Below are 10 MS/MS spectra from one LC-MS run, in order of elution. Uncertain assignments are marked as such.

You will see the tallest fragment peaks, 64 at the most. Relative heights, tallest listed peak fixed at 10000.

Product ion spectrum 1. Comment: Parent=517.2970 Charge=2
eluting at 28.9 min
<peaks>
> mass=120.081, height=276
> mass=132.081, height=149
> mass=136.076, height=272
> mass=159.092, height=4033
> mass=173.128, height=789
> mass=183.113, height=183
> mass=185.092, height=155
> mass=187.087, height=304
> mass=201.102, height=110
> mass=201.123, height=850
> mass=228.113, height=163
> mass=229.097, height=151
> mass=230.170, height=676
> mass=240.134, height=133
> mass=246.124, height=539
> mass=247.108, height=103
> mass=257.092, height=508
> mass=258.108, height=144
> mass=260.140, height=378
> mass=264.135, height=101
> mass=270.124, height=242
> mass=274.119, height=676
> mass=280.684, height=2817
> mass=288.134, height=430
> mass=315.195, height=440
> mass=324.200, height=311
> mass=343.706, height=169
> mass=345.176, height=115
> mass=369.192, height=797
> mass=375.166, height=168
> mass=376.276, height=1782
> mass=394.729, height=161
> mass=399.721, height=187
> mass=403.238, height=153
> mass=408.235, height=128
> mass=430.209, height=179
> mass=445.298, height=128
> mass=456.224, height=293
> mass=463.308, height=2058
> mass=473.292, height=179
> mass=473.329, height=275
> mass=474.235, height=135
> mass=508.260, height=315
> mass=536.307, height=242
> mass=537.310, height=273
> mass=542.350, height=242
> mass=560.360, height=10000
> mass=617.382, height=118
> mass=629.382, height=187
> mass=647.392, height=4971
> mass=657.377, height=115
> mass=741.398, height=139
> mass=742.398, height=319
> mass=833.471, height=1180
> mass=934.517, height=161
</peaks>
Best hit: VTWSPSK[+229.1629]
Certainty: 0.99
What each peak is: imm(W) = 159.092, a2 = 173.128, b2-H2O = 183.113, internal SP = 185.092, b2 = 201.123, intact tag = 230.170, internal WS-CO = 246.124, internal TW-CO = 260.140, internal TW-H2O = 270.124, internal WS = 274.119, internal TW = 288.134, y4-H2O++ = 315.195, y4++ = 324.200, b3-H2O = 369.192, internal TWS = 375.166, y1 = 376.276, y5-H2O++ = 408.235, y2-H2O = 445.298, b4-H2O = 456.224, y2 = 463.308, b4 = 474.235, y3-H2O = 542.350, y3 = 560.360, y4-H2O = 629.382, y4 = 647.392, y5 = 833.471, y6 = 934.517

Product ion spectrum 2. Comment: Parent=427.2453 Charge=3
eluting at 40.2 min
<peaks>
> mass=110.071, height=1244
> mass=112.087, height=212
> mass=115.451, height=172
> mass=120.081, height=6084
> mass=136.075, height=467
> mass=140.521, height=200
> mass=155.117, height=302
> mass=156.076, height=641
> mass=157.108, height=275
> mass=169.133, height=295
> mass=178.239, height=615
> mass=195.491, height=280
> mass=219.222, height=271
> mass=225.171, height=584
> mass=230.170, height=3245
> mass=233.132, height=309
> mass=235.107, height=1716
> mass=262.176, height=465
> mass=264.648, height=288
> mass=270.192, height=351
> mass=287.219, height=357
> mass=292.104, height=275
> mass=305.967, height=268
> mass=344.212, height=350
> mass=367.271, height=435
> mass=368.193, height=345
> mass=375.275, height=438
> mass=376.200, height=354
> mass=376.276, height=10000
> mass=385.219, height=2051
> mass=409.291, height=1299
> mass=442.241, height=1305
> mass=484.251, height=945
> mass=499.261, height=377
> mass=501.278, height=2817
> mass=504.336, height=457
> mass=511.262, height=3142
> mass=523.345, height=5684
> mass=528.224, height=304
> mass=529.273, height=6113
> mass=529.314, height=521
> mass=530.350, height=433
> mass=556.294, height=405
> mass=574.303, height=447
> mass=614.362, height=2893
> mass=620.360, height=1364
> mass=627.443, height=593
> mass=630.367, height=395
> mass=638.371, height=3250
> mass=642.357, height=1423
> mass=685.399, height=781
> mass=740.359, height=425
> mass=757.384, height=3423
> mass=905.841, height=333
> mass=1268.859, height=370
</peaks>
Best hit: RLDGSLDFK[+229.1629]
Certainty: 0.99
What each peak is: imm(R-NH3) = 112.087, imm(F) = 120.081, intact tag = 230.170, y2++ = 262.176, b2 = 270.192, b3-NH3 = 368.193, y1 = 376.276, b3 = 385.219, b4 = 442.241, a5 = 501.278, b5-H2O = 511.262, y2 = 523.345, b5 = 529.273, a6 = 614.362, y3-H2O = 620.360, y3 = 638.371, b6 = 642.357, b7-NH3 = 740.359, b7 = 757.384

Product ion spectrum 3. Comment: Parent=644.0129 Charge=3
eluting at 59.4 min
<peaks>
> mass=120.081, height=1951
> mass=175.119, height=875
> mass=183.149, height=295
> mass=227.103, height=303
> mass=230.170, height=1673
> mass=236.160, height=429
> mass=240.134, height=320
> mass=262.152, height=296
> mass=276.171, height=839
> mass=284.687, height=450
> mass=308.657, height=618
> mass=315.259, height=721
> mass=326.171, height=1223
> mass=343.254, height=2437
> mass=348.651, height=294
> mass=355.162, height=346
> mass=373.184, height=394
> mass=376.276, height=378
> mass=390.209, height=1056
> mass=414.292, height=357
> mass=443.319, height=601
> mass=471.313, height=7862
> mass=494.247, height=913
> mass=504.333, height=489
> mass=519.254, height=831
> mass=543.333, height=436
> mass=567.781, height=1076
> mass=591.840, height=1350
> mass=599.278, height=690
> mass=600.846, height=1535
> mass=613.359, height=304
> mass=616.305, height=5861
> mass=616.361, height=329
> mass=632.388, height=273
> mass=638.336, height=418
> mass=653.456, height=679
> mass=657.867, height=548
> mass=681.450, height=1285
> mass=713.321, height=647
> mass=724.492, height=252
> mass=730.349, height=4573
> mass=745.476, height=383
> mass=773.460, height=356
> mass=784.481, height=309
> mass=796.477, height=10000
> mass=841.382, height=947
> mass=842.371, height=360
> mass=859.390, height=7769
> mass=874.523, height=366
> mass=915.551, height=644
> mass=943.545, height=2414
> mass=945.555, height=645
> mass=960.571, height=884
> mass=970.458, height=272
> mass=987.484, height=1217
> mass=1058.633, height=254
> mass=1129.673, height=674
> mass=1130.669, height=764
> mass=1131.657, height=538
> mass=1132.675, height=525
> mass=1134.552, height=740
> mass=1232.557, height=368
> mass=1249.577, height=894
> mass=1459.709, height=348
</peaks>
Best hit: LQPLDFK[+229.1629]ENPEQSR
Certainty: 0.99
What each peak is: imm(F) = 120.081, y1 = 175.119, intact tag = 230.170, y2 = 262.152, y5++ = 308.657, internal PLD = 326.171, internal PEQ = 355.162, y3-NH3 = 373.184, y3 = 390.209, y4 = 519.254, b8-H2O++ = 591.840, y5-NH3 = 599.278, b8++ = 600.846, y5 = 616.305, precursor-NH3+++ = 638.336, b9++ = 657.867, y6-NH3 = 713.321, y6 = 730.349, y7-H2O = 841.382, y7-NH3 = 842.371, y7 = 859.390

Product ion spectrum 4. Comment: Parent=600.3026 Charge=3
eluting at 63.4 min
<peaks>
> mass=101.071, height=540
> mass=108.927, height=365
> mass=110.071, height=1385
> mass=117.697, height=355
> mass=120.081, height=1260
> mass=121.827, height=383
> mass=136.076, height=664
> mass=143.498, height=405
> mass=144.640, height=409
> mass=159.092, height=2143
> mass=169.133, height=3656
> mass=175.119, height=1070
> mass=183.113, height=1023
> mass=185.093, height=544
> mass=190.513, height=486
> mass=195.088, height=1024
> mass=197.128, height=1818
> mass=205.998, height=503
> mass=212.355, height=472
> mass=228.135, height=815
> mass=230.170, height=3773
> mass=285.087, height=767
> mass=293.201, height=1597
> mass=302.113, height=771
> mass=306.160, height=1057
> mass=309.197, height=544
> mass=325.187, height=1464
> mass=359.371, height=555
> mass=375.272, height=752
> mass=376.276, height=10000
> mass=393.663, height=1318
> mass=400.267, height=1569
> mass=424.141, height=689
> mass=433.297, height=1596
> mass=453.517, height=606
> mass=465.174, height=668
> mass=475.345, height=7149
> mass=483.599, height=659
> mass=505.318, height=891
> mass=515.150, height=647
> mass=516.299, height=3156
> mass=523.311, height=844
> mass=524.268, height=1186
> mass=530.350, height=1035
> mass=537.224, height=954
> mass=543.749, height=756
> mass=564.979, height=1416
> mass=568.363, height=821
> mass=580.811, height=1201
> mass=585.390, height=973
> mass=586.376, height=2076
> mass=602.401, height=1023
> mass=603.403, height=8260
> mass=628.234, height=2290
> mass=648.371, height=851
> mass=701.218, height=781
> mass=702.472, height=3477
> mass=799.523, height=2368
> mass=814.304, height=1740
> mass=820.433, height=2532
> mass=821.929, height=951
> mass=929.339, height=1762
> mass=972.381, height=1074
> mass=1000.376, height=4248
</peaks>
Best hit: GHC[+57.0215]C[+57.0215]LWDAPVQVK[+229.1629]
Certainty: 0.99
What each peak is: imm(Q) = 101.071, imm(H) = 110.071, imm(W) = 159.092, internal PV-CO = 169.133, b2 = 195.088, internal PV = 197.128, internal VQ = 228.135, intact tag = 230.170, internal WD = 302.113, internal PVQ = 325.187, y1 = 376.276, y5++ = 400.267, b7++ = 465.174, y2 = 475.345, b4 = 515.150, y3-H2O = 585.390, y3-NH3 = 586.376, y3 = 603.403, b5 = 628.234, y4 = 702.472, y5 = 799.523, b7 = 929.339, a8 = 972.381, b8 = 1000.376

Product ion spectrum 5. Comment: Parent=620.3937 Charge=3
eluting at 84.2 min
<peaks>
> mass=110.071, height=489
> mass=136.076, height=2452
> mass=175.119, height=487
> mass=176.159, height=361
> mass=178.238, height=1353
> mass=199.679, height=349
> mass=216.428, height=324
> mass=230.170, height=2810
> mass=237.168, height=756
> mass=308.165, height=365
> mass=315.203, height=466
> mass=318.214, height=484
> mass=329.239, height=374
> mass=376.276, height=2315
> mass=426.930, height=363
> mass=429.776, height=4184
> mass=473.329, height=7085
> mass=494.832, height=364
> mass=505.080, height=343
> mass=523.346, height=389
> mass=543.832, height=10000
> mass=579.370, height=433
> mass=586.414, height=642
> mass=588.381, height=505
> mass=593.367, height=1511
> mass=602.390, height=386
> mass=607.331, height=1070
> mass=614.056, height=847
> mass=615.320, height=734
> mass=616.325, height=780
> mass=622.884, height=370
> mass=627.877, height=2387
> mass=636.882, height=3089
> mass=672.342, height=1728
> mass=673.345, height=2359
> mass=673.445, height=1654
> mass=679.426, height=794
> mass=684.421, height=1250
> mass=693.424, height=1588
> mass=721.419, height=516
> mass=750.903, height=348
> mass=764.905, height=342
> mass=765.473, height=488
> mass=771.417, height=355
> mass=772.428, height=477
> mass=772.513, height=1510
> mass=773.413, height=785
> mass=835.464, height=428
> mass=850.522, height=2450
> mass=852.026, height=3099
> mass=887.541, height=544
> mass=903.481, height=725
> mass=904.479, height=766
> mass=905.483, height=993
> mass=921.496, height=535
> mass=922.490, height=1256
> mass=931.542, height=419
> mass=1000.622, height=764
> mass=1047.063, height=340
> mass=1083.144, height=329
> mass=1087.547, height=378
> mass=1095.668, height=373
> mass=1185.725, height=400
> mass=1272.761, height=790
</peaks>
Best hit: [+229.1629]-VK[+229.1629]GDIDVSLPK[+229.1629] with an M+1 precursor
Certainty: 0.99
What each peak is: intact tag = 230.170, y2++ = 237.168, b1 = 329.239, y1 = 376.276, b4++ = 429.776, y2 = 473.329, b6++ = 543.832, y3 = 586.414, b7++ = 593.367, precursor-H2O+++ = 614.056, b8-H2O++ = 627.877, b8++ = 636.882, y4 = 673.445, b9-H2O++ = 684.421, b9++ = 693.424, y10++ = 765.473, y5 = 772.513, y6 = 887.541, y7 = 1000.622, b7 = 1185.725, b8 = 1272.761

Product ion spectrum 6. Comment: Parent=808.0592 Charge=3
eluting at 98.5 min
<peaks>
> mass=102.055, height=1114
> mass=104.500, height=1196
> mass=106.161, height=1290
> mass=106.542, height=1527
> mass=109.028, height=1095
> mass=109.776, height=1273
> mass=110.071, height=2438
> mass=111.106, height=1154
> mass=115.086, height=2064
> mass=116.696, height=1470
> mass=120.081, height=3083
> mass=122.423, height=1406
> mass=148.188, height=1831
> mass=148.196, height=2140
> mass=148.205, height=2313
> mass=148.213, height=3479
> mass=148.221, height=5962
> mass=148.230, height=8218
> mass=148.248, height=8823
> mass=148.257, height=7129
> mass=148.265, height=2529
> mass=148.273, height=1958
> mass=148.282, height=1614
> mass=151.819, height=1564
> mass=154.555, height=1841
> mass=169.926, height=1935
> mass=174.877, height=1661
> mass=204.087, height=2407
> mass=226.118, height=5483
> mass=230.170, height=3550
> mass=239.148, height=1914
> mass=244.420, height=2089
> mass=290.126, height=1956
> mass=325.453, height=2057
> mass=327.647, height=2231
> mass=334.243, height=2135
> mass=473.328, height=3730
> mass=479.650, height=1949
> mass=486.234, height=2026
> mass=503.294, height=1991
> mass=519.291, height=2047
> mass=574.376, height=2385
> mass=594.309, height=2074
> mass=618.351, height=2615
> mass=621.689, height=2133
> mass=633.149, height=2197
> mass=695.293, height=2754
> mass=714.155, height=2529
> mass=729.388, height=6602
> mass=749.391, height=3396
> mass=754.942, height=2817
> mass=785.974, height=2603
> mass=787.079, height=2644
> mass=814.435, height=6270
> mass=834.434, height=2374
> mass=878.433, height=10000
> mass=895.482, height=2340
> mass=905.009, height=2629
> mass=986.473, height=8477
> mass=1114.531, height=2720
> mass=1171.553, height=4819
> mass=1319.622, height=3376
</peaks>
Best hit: [+229.1629]-M[+15.9949]IQMEPQFGGAPC[+57.0215]PETVQR with an M+1 precursor
Certainty: 0.90
What each peak is: imm(E) = 102.055, imm(F) = 120.081, internal GAP = 226.118, intact tag = 230.170, y4 = 503.294, b3 = 618.351, y6 = 729.388, b4 = 749.391, b5-CH4SO = 814.435, b5 = 878.433, y8 = 986.473, y10 = 1114.531, y11 = 1171.553

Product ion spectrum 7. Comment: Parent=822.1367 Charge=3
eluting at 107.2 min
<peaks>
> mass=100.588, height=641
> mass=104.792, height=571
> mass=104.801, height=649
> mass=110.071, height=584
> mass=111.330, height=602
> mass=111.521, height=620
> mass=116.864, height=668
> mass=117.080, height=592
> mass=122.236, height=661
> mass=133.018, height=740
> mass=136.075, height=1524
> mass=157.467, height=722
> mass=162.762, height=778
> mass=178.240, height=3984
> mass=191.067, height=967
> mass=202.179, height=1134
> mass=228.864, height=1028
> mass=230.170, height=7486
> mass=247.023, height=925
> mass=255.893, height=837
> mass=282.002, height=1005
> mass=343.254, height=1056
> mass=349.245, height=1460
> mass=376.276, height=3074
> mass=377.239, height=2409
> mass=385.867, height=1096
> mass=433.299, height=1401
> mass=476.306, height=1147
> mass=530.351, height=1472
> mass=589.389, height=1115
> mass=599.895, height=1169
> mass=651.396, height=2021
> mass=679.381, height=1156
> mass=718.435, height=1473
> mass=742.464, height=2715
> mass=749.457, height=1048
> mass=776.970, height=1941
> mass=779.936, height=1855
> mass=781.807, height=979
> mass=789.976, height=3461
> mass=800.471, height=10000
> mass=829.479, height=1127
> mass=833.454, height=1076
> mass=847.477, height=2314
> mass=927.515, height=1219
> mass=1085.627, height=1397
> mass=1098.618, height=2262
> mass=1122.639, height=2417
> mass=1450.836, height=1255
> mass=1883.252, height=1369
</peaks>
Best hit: [+229.1629]-FVIEEPK[+229.1629]PC[+57.0215]VPVSM[+15.9949]K[+229.1629] with an M+1 precursor
Certainty: 0.95
What each peak is: intact tag = 230.170, a1 = 349.245, y1 = 376.276, b1 = 377.239, b2 = 476.306, b3 = 589.389, b7++ = 651.396, b4 = 718.435, y5-CH4SO = 742.464, b9++ = 779.936, precursor-CH4SO+++ = 800.471, b10++ = 829.479, b5 = 847.477, y8-CH4SO = 1098.618

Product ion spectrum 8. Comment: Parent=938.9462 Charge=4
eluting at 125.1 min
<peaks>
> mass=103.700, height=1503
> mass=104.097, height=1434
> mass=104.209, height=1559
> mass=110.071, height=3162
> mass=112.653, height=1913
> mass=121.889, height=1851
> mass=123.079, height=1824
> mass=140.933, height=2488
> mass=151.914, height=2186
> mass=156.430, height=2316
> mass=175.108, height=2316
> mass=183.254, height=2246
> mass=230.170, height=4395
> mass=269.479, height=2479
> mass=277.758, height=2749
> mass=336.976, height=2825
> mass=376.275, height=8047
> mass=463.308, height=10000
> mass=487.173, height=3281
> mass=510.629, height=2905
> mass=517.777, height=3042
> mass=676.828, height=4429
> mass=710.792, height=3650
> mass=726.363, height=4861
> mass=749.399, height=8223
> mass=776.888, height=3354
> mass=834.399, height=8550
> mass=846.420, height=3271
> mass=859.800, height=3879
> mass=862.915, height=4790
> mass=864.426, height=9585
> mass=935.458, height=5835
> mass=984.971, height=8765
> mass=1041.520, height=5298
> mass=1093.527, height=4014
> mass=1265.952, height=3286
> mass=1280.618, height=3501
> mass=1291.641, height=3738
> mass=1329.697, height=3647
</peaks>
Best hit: [+229.1629]-RGSDELFSAC[+57.0215]VTN[+0.9840]GPFIMSSNSASAANGNDSK[+229.1629] with an M+2 precursor
Certainty: 0.80
Lower-ranked matches: [+229.1629]-RGSDELFSAC[+57.0215]VTNGPFIMSSNSASAAN[+0.9840]GNDSK[+229.1629] with an M+2 precursor, 0.10
What each peak is, taking the likeliest candidate: intact tag = 230.170, y1 = 376.275, y2 = 463.308, b7++ = 517.777, b10++ = 676.828, b11++ = 726.363, y5 = 749.399, b12++ = 776.888, b13++ = 834.399, y6-NH3 = 846.420, b14++ = 862.915, b16++ = 984.971, b17++ = 1041.520

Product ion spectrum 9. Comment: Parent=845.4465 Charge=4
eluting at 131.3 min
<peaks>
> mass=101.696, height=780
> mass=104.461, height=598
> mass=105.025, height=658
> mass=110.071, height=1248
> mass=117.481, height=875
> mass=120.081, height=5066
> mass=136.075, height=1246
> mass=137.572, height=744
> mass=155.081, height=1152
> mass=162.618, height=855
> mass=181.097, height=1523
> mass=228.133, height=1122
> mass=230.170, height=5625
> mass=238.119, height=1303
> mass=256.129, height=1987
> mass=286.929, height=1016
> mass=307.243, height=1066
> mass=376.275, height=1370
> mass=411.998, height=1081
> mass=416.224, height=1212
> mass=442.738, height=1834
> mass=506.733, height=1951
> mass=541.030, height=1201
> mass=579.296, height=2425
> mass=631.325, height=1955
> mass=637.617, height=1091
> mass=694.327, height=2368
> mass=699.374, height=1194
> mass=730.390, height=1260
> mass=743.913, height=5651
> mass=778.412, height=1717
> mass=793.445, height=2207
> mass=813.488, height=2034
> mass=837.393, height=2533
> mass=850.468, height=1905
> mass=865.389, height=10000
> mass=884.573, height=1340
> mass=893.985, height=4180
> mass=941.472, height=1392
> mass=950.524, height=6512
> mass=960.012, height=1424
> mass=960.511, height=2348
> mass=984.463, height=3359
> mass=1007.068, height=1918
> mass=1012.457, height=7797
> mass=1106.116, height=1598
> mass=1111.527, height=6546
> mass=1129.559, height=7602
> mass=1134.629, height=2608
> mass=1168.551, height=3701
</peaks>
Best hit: [+229.1629]-GYEN[+0.9840]GNFVGPTIISNVK[+229.1629]PTMTC[+57.0215]YK[+229.1629]
Certainty: 0.98
What each peak is: imm(F) = 120.081, imm(Y) = 136.075, internal GP = 155.081, intact tag = 230.170, internal GPT-H2O = 238.119, internal GPT = 256.129, y1 = 376.275, b3 = 579.296, b4 = 694.327, y3 = 699.374, y8++ = 743.913, y9++ = 793.445, a6 = 837.393, y10++ = 850.468, b6 = 865.389, y11++ = 893.985, y12++ = 950.524, a7 = 984.463, y13++ = 1007.068, b7 = 1012.457, y15++ = 1106.116, b8 = 1111.527, y7 = 1129.559, y16++ = 1134.629, b9 = 1168.551

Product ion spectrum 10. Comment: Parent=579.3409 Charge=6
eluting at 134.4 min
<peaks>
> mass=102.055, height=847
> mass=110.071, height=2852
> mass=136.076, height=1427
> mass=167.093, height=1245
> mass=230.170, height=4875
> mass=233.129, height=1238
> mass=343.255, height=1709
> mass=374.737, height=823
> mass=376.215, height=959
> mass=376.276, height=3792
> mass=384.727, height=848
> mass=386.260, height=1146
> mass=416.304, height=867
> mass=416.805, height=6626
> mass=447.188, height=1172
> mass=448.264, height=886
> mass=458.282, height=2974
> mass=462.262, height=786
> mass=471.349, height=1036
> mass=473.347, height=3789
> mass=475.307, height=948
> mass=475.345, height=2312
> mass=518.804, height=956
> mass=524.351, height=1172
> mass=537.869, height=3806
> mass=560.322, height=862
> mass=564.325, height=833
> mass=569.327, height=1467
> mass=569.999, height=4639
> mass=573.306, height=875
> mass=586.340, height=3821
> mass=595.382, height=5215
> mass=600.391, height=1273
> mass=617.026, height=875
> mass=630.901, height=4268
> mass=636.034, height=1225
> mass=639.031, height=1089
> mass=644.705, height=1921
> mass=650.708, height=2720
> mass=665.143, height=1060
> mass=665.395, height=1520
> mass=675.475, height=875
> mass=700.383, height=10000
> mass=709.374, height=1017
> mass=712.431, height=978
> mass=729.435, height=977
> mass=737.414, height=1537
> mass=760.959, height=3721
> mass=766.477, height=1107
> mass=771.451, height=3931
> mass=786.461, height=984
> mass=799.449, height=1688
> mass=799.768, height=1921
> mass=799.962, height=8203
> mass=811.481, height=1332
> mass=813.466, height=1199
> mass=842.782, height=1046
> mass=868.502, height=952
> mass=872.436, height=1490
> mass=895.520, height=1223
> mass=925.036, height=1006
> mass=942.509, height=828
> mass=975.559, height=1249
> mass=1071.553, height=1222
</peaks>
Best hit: [+229.1629]-IDQNIEELK[+229.1629]GHLTPYADELK[+229.1629]VK[+229.1629] with an M+1 precursor
Certainty: 0.99
What each peak is: imm(E) = 102.055, imm(H) = 110.071, imm(Y) = 136.076, intact tag = 230.170, b1 = 343.255, y1 = 376.276, y3++ = 416.805, internal PYAD = 447.188, b2 = 458.282, internal LK[+229.1629] = 471.349, y4++ = 473.347, y2 = 475.345, y5++ = 537.869, b3 = 586.340, y6++ = 595.382, internal ELK[+229.1629] = 600.391, b12+++ = 617.026, y7++ = 630.901, b13+++ = 650.708, b4 = 700.383, y8++ = 712.431, internal EELK[+229.1629] = 729.435, b15+++ = 737.414, y9++ = 760.959, b9++ = 771.451, b10++ = 799.962, y10++ = 811.481, b5 = 813.466, b12++ = 925.036, b6 = 942.509, b13++ = 975.559, b7 = 1071.553

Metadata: The sample was taken from Felis catus. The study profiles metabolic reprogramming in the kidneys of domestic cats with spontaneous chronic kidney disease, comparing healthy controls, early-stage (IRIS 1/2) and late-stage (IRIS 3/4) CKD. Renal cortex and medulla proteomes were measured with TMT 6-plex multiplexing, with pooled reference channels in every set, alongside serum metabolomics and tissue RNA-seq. Enzyme: trypsin. The instrument used was Orbitrap Fusion Lumos.